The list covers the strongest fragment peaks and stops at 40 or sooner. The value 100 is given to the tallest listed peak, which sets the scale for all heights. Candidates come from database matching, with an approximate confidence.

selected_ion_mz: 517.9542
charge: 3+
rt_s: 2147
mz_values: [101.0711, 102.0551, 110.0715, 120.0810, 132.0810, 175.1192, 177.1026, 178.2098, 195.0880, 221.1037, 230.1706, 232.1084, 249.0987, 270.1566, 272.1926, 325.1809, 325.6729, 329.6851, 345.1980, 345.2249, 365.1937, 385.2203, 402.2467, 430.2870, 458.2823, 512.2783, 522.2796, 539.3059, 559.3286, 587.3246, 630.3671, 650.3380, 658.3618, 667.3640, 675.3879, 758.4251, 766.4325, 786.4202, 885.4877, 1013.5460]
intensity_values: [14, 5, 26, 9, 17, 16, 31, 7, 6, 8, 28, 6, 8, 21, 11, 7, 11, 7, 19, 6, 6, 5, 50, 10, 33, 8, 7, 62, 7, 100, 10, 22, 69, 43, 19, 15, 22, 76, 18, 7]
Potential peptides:
  [TMT6plex]-DIEAQVQHGGLR [99%]
Calculated mass: 1550.8368 Da
Matched intensity: 85%
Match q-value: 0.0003
Source protein: Hexose-6-phosphate dehydrogenase/glucose 1-dehydrogenase (H6PD, A0ABI8AH70)
Species: Felis catus
Residues the ladder does not order: G10-L11
Peak annotations:
587.3246 → b3
786.4202 → b5
658.3618 → b4
539.3059 → y5
402.2467 → y4
667.3640 → y6
458.2823 → b2
230.1706 → cleaved tag
110.0715 → H immonium
766.4325 → y7
650.3380 → y6-NH3
270.1566 → y5²⁺
345.1980 → b1
885.4877 → b6
175.1192 → y1
758.4251 → a5
101.0711 → Q immonium
325.6729 → y6-NH3²⁺
430.2870 → a2
630.3671 → a4
512.2783 → p-NH3³⁺
1013.5460 → b7
522.2796 → y5-NH3
559.3286 → a3
195.0880 → internal HG
365.1937 → internal VQH
345.2249 → y3
385.2203 → y4-NH3
102.0551 → E immonium

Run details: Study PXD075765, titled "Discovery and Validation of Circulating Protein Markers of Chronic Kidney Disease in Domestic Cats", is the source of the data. Sample source (organism): Felis catus. The proteins underwent trypsin digestion. Run on Orbitrap Fusion Lumos.